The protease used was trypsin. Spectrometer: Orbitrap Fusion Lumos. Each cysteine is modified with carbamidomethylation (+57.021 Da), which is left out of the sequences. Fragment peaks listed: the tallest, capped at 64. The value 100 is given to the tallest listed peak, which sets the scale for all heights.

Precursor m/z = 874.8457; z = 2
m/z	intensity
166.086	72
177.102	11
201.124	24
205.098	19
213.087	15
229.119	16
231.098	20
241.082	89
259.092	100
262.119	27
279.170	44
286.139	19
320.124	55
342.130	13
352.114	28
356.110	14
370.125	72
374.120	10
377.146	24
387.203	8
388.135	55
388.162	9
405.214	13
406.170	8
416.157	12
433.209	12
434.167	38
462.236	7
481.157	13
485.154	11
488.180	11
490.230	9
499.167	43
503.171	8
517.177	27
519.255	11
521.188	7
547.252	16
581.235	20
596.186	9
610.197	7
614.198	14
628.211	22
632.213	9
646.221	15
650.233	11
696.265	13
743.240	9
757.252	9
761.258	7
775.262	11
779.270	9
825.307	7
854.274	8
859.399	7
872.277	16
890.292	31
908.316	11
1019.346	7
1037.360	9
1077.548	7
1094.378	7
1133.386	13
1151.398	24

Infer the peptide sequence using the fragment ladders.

A precursor at m/z 874.8457 with charge 2+ means a neutral mass of 1747.677 Da.

Take water plus a proton (19.018) as the start and read the y series from the C-terminus:
y1 166.086: +147.068 = F
y2 279.170: +113.084 = L/I
y ion 859.399: +580.229 = an unassigned stretch
Between the last y ion and the whole peptide (MH+): 889.29 = an unassigned stretch

b series from the N-terminal end, starting value H+ (1.007):
b2 259.092: +258.085 = a gap consistent with E + E
b3 388.135: +129.043 = E
b4 517.177: +129.042 = E
b5 646.221: +129.044 = E
b6 775.262: +129.041 = E
b7 890.292: +115.030 = D
b8 1037.360: +147.068 = F
b9 1094.378: +57.018 = G
b10 1151.398: +57.020 = G

Across the two ladders, b 1151.398 to the complement of y 279.170: 319.12 = an unassigned stretch

From these steps alone: <258.085>EEEEDFGG<319.12>LF. L is written for L/I.

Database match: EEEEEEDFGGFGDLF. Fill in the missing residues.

The gap of 258.085 is EE, calculated 258.085.
The gap of 319.12 is FGD, calculated 319.117.
Total: 1747.674 Da calculated, 1747.677 Da from the precursor.

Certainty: firm, 99%
Assigned peaks:
ion	m/z
y1	166.09
y2	279.17
y8	859.40
b2	259.09
b3	388.14
b4	517.18
b5	646.22
b6	775.26
b7	890.29
b8	1037.36
b9	1094.38
b10	1151.40
y4-H2O	433.21
b2-H2O	241.08
b3-H2O	370.13
b4-H2O	499.17
b5-H2O	628.21
b6-H2O	757.25
b7-H2O	872.28
b8-H2O	1019.35
b10-H2O	1133.39
a2	231.10
int. FG-CO	177.10
int. DL-CO	201.12
int. FG	205.10
int. DL	229.12
int. FGG	262.12
int. GDL	286.14
int. DFG	320.12
int. EED-H2O	356.11
int. EED	374.12
int. DFGG	377.15
int. EEDF	521.19